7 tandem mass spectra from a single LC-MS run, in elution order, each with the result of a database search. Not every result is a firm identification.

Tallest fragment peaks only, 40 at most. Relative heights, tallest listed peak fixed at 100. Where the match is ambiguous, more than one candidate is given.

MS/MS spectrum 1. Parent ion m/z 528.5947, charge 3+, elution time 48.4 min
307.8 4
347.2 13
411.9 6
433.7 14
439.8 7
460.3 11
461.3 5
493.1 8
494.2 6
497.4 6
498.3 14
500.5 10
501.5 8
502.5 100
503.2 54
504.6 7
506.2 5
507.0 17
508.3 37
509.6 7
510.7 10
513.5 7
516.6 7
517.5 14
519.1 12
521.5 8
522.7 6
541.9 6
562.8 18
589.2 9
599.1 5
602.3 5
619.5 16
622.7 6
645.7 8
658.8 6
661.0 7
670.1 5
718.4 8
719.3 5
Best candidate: [Carbamidomethyl]-KFEEFQEELTAR
Assignment confidence: 40%
Next best: KFEE[Carbamidomethyl]FQEELTAR (prob. 10%); K[Carbamidomethyl]FEEFQEELTAR (prob. 10%); KFE[Carbamidomethyl]EFQEELTAR (prob. 10%); another sequence or form (prob. 30%)
The doubt is over which residue is modified.
Fragment annotation for the leading candidate: 347.2 y3 | 433.7 b6++ | 460.3 y4 | 497.4 y8++ | 498.3 b7++ | 562.8 b8++ | 589.2 y5 | 619.5 b9++ | 718.4 y6

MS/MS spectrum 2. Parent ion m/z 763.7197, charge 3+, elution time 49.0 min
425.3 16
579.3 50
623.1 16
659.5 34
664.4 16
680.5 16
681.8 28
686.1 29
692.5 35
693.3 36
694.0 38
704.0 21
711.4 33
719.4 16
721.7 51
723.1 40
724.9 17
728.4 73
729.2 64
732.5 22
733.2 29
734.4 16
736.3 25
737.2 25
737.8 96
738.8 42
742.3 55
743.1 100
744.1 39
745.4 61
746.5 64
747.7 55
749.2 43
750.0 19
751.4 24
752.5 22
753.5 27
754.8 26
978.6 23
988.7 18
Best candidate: [Carbamidomethyl]-ILLRNPGNQAAYEHFETMK
Assignment confidence: 20%
Next best: ILLRNPGNQAAYEH[Carbamidomethyl]FETMK (prob. 5%); ILLRNPGNQAAYEHFETM[Carbamidomethyl]K (prob. 5%); another sequence or form (prob. 70%)
The doubt is over which residue is modified.
Fragment annotation for the leading candidate: none made

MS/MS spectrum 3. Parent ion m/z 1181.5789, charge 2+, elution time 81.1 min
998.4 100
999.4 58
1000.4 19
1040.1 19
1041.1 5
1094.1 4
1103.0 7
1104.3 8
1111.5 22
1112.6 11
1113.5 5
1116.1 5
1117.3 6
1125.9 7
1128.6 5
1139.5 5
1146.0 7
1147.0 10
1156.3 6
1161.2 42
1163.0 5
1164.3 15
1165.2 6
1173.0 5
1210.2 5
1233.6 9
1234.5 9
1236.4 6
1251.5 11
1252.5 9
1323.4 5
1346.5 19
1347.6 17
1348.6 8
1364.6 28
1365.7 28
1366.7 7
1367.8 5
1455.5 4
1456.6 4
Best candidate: SLESFLDC[Carbamidomethyl]SLVLPPTD[Carbamidomethyl]APSEK
Assignment confidence: 20%
Next best: SLESFLDC[Carbamidomethyl]SLVLPPTDAPSE[Carbamidomethyl]K (prob. 15%); another sequence or form (prob. 65%)
The doubt is over which residue is modified.
Fragment annotation for the leading candidate: 998.4 y9 | 999.4 y9 iso1 | 1111.5 y10 | 1112.6 y10 iso1 | 1233.6 b11-H2O | 1251.5 b11 | 1252.5 b11 iso1 | 1346.5 b12-H2O | 1347.6 b12-H2O iso1 | 1364.6 b12 | 1365.7 b12 iso1

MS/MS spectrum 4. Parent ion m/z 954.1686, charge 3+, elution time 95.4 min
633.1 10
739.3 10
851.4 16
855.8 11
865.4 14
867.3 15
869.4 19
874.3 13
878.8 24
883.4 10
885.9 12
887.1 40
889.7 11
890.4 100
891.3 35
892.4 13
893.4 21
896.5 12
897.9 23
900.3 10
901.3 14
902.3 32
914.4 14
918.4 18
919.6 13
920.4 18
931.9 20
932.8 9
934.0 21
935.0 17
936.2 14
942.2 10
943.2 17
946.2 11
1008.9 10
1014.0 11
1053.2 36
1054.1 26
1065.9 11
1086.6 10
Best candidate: [Carbamidomethyl]-GASLSGLLPAQTSLEYALLDAVTQQEK
Assignment confidence: 35%
Next best: another sequence or form (prob. 65%)
Fragment annotation: 918.4 y8 | 1053.2 y19++

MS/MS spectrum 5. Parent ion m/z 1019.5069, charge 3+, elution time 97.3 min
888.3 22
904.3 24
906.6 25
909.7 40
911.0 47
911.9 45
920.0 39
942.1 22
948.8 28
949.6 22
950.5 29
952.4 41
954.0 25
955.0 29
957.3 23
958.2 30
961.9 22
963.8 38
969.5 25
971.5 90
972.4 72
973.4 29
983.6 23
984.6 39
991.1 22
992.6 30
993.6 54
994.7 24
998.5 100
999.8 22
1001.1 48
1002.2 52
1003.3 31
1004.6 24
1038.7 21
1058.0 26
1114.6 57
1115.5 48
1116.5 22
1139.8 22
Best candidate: GFADQFLYEYSSNYGQAPLPLLVAYTK at M+1
Assignment confidence: 20%
Next best: GFADQFLYEYSSN[Deamidated]YGQAPLPLLVAYTK (prob. 15%); GFADQFLYEYSSNYGQ[Deamidated]APLPLLVAYTK (prob. 10%); another sequence or form (prob. 55%)
Fragment annotation for the leading candidate: 971.5 b17++ | 1114.6 y10 | 1115.5 y10 iso1

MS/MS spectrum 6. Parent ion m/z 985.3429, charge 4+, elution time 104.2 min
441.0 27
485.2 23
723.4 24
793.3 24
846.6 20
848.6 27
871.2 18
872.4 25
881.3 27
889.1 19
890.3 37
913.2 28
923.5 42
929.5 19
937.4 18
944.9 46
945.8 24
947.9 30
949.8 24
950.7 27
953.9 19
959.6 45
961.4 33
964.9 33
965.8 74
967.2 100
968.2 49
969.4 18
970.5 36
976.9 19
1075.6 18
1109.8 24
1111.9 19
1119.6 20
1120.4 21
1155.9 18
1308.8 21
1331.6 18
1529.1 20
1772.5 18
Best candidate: VSTGSETAWITLVTALLLVLSLSALLGLLLLKWQFPA
Assignment confidence: 45%
Next best: LAPLYASARALWLLVALAALGLLAHFLPAALRAALLGR at M+1 (prob. 10%); another sequence or form (prob. 45%)
The fragments do not clearly separate these candidates.
Fragment annotation for the leading candidate: 872.4 y7-NH3 or b17++ | 929.5 b18++

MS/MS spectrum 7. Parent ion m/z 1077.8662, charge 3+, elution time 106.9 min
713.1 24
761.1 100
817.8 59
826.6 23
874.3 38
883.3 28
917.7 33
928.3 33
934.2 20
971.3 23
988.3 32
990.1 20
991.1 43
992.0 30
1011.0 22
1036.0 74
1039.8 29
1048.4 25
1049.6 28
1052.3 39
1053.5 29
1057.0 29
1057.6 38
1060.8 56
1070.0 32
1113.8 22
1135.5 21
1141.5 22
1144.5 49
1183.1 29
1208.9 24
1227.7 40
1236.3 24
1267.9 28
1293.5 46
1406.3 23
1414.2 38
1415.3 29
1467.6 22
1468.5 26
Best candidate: no peptide assigned

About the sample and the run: Cleaved with trypsin. MS2 fragmentation method: CID. Fragment m/z values are accurate only to about 0.5.